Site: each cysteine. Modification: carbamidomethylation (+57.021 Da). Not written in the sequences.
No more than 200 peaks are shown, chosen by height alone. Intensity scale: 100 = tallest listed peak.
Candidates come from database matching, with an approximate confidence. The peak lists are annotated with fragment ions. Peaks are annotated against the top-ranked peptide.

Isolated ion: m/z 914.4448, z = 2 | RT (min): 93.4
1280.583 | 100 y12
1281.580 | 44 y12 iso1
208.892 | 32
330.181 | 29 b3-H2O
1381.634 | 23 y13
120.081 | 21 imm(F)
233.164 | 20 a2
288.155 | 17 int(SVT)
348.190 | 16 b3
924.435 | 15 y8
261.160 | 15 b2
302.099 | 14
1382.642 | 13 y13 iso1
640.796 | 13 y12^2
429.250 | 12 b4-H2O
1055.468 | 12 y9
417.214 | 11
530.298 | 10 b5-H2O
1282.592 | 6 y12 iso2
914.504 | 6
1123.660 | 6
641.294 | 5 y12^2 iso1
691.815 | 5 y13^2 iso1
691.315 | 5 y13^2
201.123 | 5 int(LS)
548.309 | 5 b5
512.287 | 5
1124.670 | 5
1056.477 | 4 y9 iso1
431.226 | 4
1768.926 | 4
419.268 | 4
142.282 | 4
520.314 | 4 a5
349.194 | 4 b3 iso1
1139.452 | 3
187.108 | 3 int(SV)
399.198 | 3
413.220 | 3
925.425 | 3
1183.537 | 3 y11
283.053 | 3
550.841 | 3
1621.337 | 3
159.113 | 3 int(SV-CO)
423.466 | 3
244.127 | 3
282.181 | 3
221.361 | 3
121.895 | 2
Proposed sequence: FLSVTPGAMGYWQASGR
Confidence: 90%
Competing matches: none
Modifications: none
Formula: C83H122N22O23S
Calculated monoisotopic mass: 1826.8774 Da
Matched intensity: 76%
Cleavages seen: 7 of 16
Order not fixed by the main ion series: F1-L2, G7-A8, G10-R17

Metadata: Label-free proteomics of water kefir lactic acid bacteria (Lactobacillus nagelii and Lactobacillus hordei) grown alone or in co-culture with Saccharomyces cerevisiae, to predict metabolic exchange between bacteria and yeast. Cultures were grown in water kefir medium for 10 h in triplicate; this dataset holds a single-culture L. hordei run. Experimental condition: organism: Liquorilactobacillus hordei; strain: TMW 1.1822; material: whole culture cells; treatment: none (single culture); time: 10 hour; medium: water kefir medium. Enzyme used for proteolysis: trypsin. Fragmentation: HCD; instrument: Q Exactive HF.